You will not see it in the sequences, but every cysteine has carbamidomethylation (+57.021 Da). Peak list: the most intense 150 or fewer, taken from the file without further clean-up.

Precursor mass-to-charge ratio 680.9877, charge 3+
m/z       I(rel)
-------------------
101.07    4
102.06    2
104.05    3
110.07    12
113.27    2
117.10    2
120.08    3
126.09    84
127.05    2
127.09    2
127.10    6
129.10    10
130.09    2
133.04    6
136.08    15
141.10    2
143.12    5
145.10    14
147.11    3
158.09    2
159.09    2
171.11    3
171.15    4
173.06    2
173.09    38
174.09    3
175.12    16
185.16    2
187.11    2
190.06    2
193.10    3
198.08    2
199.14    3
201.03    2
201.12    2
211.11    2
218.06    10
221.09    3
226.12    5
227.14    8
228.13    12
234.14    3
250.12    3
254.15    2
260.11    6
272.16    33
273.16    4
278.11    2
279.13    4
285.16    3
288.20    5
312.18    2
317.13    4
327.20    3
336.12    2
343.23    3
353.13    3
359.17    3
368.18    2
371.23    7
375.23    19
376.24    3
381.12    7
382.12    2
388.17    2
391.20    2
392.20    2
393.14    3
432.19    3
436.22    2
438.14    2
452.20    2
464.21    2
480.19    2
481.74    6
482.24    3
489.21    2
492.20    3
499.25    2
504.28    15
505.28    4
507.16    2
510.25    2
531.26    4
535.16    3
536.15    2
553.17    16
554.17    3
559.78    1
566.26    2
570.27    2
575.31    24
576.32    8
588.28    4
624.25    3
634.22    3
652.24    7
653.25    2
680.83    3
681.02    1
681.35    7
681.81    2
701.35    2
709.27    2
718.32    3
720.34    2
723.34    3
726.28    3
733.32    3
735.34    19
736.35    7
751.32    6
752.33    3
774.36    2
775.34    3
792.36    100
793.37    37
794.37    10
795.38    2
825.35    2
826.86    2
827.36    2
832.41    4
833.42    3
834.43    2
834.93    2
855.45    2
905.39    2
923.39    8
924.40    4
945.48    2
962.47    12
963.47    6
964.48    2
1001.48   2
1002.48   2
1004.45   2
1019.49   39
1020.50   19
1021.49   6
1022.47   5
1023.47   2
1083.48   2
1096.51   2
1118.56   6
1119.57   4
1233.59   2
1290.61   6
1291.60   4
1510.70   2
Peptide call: TAVVCGYGDVGK[Acetyl]GCAESLR
Est. probability: 99%
Formula: C84H137N25O30S2
Calculated mass: 2039.9405 Da
Precursor mass error: +0.4 ppm
Bonds covered: 17 of 18
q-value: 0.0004
Precursor neutral mass: 2039.941 Da
Fragment annotation: 102.06 (Imm-E), 126.09 (Imm-K(ac)-NH3), 127.10 (Imm-K(ac)-NH3 isotope), 133.04 (Imm-C(cam)), 136.08 (Imm-Y), 143.12 (Imm-K(ac)), 145.10 (a2), 158.09 (y1-NH3), 171.11 (int AV), 171.15 (int VV-CO), 173.06 (int GD), 173.09 (b2), 174.09 (b2 isotope), 175.12 (y1), 190.06 (int CG-CO), 193.10 (int GY-CO), 199.14 (int VV), 201.12 (int SL), 218.06 (int CG), 221.09 (int GY), 228.13 (int GK[Acetyl]), 254.15 (b3-H2O), 260.11 (int VC), 272.16 (b3), 273.16 (b3 isotope), 278.11 (int GYG), 288.20 (y2), 317.13 (int VCG), 327.20 (int VGK[Acetyl]), 336.12 (int YGD), 343.23 (a4), 359.17 (y6-H2O++), 368.18 (y6++), 371.23 (b4), 375.23 (y3), 376.24 (y3 isotope), 381.12 (int CGY), 382.12 (int CGY isotope), 388.17 (int K[Acetyl]GC), 393.14 (int GYGD), 438.14 (int CGYG), 480.19 (int VCGY), 481.74 (y8++), 482.24 (y8++ isotope), 504.28 (y4), 505.28 (y4 isotope), 510.25 (y9++), 531.26 (b5), 559.78 (y10++), 570.27 (b6-H2O), 575.31 (y5), 576.32 (y5 isotope), 588.28 (b6), 735.34 (y6), 736.35 (y6 isotope), 774.36 (y7-H2O), 775.34 (y7-NH3), 792.36 (y7), 793.37 (y7 isotope), 794.37 (y7 2nd isotope), 825.35 (b16-NH3++), 826.86 (y15-H2O++), 827.36 (y15-H2O++ isotope), 905.39 (b9-H2O), 923.39 (b9), 924.40 (b9 isotope), 962.47 (y8), 963.47 (y8 isotope), 964.48 (y8 2nd isotope), 1001.48 (y9-H2O), 1002.48 (y9-H2O isotope), 1004.45 (b10-H2O), 1019.49 (y9), 1020.50 (y9 isotope), 1021.49 (y9 2nd isotope), 1022.47 (b10), 1023.47 (b10 isotope), 1118.56 (y10), 1119.57 (y10 isotope), 1233.59 (y11), 1290.61 (y12), 1510.70 (y14)

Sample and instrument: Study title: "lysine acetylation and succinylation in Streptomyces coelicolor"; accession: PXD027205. Sample source (organism): Streptomyces coelicolor. Sample conditions: strain: M145; material: mycelium cells; medium: TSB with 50 mM glucose; time: log phase, 2 days. Cleavage enzyme: trypsin. Setup: Q Exactive HF-X, HCD.